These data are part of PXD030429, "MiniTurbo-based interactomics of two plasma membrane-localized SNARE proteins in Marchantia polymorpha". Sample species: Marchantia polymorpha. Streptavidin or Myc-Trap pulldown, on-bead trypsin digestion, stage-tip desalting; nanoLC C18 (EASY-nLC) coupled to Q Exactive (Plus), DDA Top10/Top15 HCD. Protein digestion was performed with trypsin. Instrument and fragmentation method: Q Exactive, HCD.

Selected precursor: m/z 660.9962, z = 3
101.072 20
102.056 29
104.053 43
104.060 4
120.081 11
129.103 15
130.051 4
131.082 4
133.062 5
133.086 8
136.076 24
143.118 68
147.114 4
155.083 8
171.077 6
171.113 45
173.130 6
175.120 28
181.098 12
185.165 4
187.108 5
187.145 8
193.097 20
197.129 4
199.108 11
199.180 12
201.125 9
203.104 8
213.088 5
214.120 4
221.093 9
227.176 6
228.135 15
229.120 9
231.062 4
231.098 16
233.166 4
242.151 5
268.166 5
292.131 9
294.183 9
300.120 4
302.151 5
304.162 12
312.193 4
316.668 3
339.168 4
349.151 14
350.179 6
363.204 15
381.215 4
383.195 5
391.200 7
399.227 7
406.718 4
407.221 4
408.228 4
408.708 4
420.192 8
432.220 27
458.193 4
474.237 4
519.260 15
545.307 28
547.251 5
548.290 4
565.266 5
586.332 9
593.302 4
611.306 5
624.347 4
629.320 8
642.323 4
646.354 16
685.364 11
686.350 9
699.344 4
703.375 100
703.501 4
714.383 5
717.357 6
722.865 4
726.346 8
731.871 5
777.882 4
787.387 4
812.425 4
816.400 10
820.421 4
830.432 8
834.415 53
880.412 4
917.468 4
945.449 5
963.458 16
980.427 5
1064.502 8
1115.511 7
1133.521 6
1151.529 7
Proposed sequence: AVGYQPTLSTEMGTLQER, very strong, 99%
Modifications: none
Elemental formula: C84H137N23O30S
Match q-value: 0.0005
Measured neutral mass: 1979.967 Da
Termini: one end was not made by the enzyme
Assigned peaks: y(6) = 703.375 | a(2) = 143.118 | y(7) = 834.415 | b(2) = 171.113 | immonium M = 104.053 | immonium E = 102.056 | y(4) = 545.307 | y(1) = 175.120 | y(3) = 432.220 | immonium Y = 136.076 | immonium Q = 101.072 | int(GY-CO) = 193.097 | y(5) = 646.354 | int(TE) = 231.098 | y(8) = 963.458 | b(3) = 228.135 | b(5) = 519.260 | a(4) = 363.204 | int(GYQ) = 349.151 | int(PT-H2O) = 181.098 | y(2) = 304.162 | y(6)-H2O = 685.364 | int(PT) = 199.108 | y(7)-H2O = 816.400 | int(LS) = 201.125 | int(GY) = 221.093 | y(6)-NH3 = 686.350 | int(PTL-H2O) = 294.183 | int(YQ) = 292.131 | y(5)-NH3 = 629.320 | b(8) = 830.432 | int(TE-CO) = 203.104 | y(9) = 1064.502 | y(10) = 1151.529 | b(4) = 391.200 | int(PTLS) = 399.227 | b(7) = 717.357 | int(LS-CO) = 173.130 | y(10)-H2O = 1133.521 | y(8)-H2O = 945.449 | y(13)^2 = 731.871 | int(TE-H2O) = 213.088 | int(LQ) = 242.151 | b(9) = 917.468 | y(14)-NH3^2 = 787.387 | y(13)-H2O^2 = 722.865 | y(7)-H2O^2 = 408.708 | int(PTL) = 312.193 | b(8)-H2O = 812.425 | b(7)-H2O = 699.344